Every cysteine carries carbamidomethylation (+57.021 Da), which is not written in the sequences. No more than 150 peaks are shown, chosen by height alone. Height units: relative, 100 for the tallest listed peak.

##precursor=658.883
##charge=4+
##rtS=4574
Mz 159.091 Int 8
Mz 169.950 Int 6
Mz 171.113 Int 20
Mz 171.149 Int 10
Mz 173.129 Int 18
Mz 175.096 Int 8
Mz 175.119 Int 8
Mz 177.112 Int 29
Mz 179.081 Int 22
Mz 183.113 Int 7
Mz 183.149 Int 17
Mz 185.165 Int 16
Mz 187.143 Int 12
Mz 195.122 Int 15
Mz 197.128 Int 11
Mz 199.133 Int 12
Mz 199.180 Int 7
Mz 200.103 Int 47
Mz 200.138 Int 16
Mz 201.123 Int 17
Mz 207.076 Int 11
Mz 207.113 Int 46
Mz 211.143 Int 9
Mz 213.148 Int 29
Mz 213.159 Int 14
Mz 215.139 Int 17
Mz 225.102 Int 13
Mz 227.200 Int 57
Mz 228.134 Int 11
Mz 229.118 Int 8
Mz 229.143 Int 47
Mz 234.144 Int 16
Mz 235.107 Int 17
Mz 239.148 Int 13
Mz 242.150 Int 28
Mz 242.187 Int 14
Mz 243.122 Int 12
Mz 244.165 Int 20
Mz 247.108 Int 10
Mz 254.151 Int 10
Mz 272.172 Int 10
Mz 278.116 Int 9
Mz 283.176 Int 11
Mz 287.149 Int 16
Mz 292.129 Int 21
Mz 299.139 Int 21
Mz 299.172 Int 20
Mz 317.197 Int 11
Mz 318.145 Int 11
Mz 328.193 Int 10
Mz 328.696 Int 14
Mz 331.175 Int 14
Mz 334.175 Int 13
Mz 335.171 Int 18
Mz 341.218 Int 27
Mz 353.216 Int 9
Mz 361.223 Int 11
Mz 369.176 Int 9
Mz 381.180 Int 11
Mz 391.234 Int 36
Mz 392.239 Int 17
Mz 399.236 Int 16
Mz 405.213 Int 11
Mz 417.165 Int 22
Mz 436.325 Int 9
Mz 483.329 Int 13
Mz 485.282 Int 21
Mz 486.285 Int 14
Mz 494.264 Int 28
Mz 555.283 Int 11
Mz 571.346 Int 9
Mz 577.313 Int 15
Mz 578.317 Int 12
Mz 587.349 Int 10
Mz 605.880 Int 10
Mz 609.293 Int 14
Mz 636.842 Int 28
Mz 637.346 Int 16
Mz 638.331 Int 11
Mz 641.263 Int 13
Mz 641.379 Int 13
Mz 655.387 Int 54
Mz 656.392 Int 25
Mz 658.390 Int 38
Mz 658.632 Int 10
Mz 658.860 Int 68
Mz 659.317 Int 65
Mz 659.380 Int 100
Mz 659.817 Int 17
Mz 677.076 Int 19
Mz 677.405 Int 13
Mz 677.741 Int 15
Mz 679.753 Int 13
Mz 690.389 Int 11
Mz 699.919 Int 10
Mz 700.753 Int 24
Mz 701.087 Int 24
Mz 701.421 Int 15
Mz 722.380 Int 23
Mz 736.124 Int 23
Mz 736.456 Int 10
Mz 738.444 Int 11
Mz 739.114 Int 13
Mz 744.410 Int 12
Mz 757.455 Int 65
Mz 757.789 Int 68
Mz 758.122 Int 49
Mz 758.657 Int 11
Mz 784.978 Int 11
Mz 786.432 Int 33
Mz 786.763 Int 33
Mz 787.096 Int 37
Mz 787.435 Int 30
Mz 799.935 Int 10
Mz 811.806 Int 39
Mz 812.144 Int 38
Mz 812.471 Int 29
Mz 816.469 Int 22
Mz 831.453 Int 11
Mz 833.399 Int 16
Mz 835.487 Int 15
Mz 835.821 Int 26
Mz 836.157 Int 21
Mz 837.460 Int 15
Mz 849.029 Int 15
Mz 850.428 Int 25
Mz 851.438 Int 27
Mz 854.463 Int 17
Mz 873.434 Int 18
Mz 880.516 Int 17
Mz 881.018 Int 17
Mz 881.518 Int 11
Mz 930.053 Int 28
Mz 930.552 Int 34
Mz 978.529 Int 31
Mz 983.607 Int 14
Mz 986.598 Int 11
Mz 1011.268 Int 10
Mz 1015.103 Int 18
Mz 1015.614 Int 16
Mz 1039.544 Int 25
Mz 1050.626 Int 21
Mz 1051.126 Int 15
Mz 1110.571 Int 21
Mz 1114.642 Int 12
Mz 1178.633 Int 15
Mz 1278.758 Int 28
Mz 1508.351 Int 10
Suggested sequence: GAAYGIAGIVKGLGILSLKQLDIM[Oxidation]SK
Probability: 0.99
PTMs: oxidation on M24
Calculated monoisotopic mass: 2631.5033 Da
Bonds covered: 18 of 25
From protein: Lethal (3) 80Fj, isoform A (l(3)80Fj, Q7PLL6)
Residues: 1354-1379
Protein's organism: Drosophila melanogaster
Measured neutral mass: 2631.503 Da
Order taken from the database: G1-A2, G12-L16, S17-L18, S25-K26
Ions assigned: 757.789 is y22 3+ M+1, 757.455 is y22 3+, 758.122 is y22 3+ M+2, 200.103 is b3, 811.806 is y23 3+, 812.144 is y23 3+ M+1, 930.552 is y17 2+ M+1, 786.432 is y7-CH4SO, 978.529 is y8, 787.435 is y7-CH4SO M+1, 930.053 is y17 2+, 242.150 is int(GIA), 494.264 is y4, 341.218 is int(AGIV), 851.438 is y7 M+1, 835.821 is y24 3+ M+1, 850.428 is y7, 700.753 is y20 3+, 701.087 is y20 3+ M+1, 722.380 is y6, 816.469 is y15 2+, 836.157 is y24 3+ M+2, 292.129 is int(AYG), 1050.626 is y20 2+, 299.172 is int(GIAG), 677.076 is y19 3+, 1015.103 is y19 2+, 880.516 is y16 2+, 881.018 is y16 2+ M+1, 833.399 is y7-NH3, 234.144 is y2, 1015.614 is y19 2+ M+1, 1178.633 is y10, 1051.126 is y20 2+ M+1, 701.421 is y20 3+ M+2, 677.741 is y19 3+ M+2, 835.487 is y24 3+, 609.293 is y5, 483.329 is int(LKQL), 334.175 is int(YGI), 677.405 is y19 3+ M+1, 1114.642 is y10-CH4SO, 228.134 is int(GLG), 381.180 is y3, 881.518 is y16 2+ M+2, 405.213 is int(AYGI), 986.598 is y18 2+, 738.444 is y21 3+, 587.349 is y16 3+

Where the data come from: Organism: Drosophila melanogaster. Sample conditions: material: ovary; genotype: transgenic Zucchini-TurboID; treatment: bait: Zucchini-TurboID; extract: streptavidin-enriched biotinylated peptides. Digest: trypsin. Fragmentation: HCD; instrument: Orbitrap Eclipse.